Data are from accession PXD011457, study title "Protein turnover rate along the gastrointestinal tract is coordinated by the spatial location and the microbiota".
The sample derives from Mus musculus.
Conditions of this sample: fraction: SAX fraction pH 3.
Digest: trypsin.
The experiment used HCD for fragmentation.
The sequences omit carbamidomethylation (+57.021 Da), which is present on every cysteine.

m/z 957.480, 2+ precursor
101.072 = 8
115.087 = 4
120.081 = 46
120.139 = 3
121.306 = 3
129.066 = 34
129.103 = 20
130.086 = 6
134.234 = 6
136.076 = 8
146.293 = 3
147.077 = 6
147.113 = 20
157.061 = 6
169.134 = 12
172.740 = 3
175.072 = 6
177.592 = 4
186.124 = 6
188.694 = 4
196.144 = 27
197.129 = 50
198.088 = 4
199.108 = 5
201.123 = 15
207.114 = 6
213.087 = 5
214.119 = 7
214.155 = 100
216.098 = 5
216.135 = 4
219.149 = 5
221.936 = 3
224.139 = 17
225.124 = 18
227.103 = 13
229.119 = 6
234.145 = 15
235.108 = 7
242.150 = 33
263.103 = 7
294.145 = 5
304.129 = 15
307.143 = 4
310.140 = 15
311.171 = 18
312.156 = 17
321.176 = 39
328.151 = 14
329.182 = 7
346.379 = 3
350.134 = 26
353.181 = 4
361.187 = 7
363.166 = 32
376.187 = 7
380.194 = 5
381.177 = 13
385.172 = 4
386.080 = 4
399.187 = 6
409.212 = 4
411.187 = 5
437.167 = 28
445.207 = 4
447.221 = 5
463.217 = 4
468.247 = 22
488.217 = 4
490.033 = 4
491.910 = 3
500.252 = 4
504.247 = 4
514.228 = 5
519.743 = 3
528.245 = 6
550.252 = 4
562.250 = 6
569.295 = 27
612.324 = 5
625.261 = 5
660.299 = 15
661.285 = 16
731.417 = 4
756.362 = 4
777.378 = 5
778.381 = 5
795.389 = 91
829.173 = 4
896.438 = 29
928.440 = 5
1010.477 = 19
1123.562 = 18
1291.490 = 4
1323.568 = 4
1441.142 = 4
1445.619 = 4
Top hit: QISSFDLLNTPETFSSK
Conf.: confident
Close rivals: none in contention
Modified residues: none; Formula: C85H132N20O30; Calculated monoisotopic mass: 1912.9418 Da; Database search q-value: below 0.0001; Taxon: Mus musculus; Measured neutral mass: 1912.945 Da
Marked peaks:
ion	m/z
a2	214.155
y7	795.389
imm(F)	120.081
y3	321.176
b2	242.150
y8	896.438
int SSFD	437.167
y5	569.295
int SFD	350.134
y4	468.247
y1-H2O	129.103
y1	147.113
y9	1010.477
b2-NH3	225.124
b3-H2O	311.171
y10	1123.562
b3-NH3	312.156
b2-H2O	224.139
b6-NH3	661.285
int IS	201.123
int TPE-H2O	310.140
b6-H2O	660.299
y2	234.145
int TPE	328.151
int PE	227.103
a1	101.072
int SF	235.108
int FDL	376.187
b3	329.182
int FD	263.103
int SS-H2O	157.061
y1-NH3	130.086
int SF-CO	207.114
int SS	175.072
int DL	229.119
int PETFS	562.250
b4-NH3	399.187
int SS-CO	147.077
int NT	216.098
int TP	199.108
y7-H2O	777.378
int SFDL	463.217
y2-H2O	216.135
int NT-H2O	198.088